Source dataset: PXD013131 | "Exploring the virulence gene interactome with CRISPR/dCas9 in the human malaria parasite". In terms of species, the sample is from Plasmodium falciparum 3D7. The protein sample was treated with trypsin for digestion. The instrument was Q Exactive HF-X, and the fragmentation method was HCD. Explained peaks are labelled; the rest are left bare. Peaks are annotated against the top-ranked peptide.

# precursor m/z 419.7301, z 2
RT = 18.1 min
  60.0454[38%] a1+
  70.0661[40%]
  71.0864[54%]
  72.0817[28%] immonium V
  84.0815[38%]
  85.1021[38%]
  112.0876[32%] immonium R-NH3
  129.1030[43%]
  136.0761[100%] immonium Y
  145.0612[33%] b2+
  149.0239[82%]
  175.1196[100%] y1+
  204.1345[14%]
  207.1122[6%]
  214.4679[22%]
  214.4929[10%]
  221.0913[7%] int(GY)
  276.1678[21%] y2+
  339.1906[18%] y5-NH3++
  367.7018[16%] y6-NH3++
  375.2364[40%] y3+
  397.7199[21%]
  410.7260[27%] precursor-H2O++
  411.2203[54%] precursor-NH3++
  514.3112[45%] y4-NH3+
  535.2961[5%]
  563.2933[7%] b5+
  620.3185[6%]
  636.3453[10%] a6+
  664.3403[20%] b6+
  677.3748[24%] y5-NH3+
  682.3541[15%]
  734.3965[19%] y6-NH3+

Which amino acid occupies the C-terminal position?
Arginine, written R.

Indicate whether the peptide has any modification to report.
Modifications to report: none.

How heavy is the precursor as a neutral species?
By the relation M = (m/z − 1.00728) × 2, M is 837.446 Da.

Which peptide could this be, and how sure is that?
SGYRVTR
Reliability: strong
Not ruled out: none

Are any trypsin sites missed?
The sequence shows 1: after R4.

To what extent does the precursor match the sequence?
The error is -0.1 ppm relative to the theoretical m/z of 419.7301.

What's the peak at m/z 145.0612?
Assignment for m/z 145.0612: b2+, i.e. the first 2 residues (SG), charge 1+.

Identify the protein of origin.
60S ribosomal protein L11a, putative (PF3D7_0719600, Q8IBQ6), residues 134 to 140.